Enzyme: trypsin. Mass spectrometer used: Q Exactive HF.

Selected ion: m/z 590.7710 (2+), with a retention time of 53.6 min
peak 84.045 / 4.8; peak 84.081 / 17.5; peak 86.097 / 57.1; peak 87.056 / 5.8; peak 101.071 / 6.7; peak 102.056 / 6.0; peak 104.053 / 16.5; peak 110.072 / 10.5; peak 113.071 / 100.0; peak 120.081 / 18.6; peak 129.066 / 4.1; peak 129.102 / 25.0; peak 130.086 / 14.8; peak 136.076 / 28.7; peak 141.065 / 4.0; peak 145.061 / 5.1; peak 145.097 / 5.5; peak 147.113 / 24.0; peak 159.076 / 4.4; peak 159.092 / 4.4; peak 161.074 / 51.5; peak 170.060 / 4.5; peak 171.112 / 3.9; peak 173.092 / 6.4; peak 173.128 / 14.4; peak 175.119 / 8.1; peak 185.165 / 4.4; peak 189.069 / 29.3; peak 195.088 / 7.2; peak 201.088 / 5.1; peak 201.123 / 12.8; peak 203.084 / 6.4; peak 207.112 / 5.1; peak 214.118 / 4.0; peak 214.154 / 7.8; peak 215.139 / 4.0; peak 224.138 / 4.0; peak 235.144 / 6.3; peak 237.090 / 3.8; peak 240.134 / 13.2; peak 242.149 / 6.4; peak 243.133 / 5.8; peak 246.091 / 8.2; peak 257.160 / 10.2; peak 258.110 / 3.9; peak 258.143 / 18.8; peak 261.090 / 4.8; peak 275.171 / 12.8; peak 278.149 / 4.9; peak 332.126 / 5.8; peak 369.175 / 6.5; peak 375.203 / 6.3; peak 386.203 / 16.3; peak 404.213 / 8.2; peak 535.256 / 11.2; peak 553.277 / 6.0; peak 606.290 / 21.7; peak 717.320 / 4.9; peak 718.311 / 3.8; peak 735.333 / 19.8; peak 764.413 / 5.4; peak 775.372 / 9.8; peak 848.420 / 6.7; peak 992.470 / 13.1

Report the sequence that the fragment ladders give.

Since the precursor at m/z 590.7710 has charge 2+, its neutral mass is 1179.527 Da.

Start at 19.018 (water plus a proton) and follow the y series from the C-terminus:
y1 147.113: +128.095 = K
y2 275.171: +128.058 = Q
y3 404.213: +129.042 = E
y4 535.256: +131.043 = M
y5 606.290: +71.034 = A
y6 735.333: +129.043 = E
y7 848.420: +113.087 = L/I
y9 992.470: +144.050 = tentatively G + S, order unknown
Remainder from the last y ion to MH+: 188.06 = tentatively G + M, or S + T, order unknown

For the b series, read from the N-terminus and start from a proton (1.007):
b2 189.069: +188.062 = tentatively G + M, or S + T, order unknown
b3 246.091: +57.022 = G

Joining the ladders at b 246.091 and y 848.420: 87.03 = S

So far the sequence reads {188.062}GSLEAMEQK, with masses in place of the unread parts. I and L are not distinguished.

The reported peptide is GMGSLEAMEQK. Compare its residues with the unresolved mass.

The gap of 188.062 is GM, calculated 188.062.
Its calculated mass is 1179.526 Da, and the precursor gives 1179.527.

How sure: confident
Assignments: 84.045: Imm-E-H2O | 84.081: Imm-K-NH3 | 86.097: Imm-L/I | 101.071: Imm-Q | 102.056: Imm-E | 104.053: Imm-M | 129.102: y1-H2O | 130.086: y1-NH3 | 145.061: int. GS | 147.113: y1 | 161.074: a2 | 173.092: int. EA-CO | 173.128: int. SL-CO | 189.069: b2 | 201.088: int. EA | 201.123: int. SL | 203.084: int. AM | 215.139: int. LE-CO | 243.133: int. LE | 246.091: b3 | 257.160: y2-H2O | 258.110: int. EQ | 258.143: y2-NH3 | 261.090: int. ME | 275.171: y2 | 332.126: int. EAM | 386.203: y3-H2O | 404.213: y3 | 535.256: y4 | 606.290: y5 | 717.320: y6-H2O | 718.311: y6-NH3 | 735.333: y6 | 848.420: y7 | 992.470: y9